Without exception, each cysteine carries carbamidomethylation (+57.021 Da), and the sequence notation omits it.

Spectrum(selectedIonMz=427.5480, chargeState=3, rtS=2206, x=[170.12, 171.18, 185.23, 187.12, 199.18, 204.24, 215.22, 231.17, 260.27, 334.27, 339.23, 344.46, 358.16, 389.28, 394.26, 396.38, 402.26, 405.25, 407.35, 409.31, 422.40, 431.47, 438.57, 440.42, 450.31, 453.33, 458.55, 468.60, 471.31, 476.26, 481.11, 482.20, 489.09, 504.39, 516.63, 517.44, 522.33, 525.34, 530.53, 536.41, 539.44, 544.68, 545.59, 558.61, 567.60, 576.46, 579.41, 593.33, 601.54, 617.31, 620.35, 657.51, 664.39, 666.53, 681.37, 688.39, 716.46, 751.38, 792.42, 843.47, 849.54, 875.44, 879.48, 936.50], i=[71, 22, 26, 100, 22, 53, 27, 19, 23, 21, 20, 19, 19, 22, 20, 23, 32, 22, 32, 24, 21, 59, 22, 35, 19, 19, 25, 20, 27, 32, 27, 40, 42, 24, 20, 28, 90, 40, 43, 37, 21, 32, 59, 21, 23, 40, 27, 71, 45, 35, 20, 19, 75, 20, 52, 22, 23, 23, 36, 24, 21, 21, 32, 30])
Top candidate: KMFDAAKSPTGQ 99%
Matched intensity: 31%
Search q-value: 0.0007
Organism: Pogona vitticeps
Precursor neutral mass: 1279.622 Da
Peak annotations: 204.24: y2, 260.27: b2, 389.28: b3-H2O, 402.26: y4, 407.35: b3, 440.42: b8^2+, 471.31: y5-H2O, 489.09: b9^2+ or y5, 522.33: b4, 539.44: b10^2+, 593.33: b5, 617.31: y6, 664.39: b6, 688.39: y7, 792.42: b7, 879.48: b8

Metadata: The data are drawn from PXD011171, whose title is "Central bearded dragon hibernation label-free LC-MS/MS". The sample comes from Pogona vitticeps. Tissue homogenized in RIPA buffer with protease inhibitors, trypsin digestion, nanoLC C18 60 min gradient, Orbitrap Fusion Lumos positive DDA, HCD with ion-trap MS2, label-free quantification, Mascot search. Peptides were produced with trypsin as the protease. Spectra were acquired on Orbitrap Fusion Lumos. Expect fragment mass errors of up to 0.5 m/z.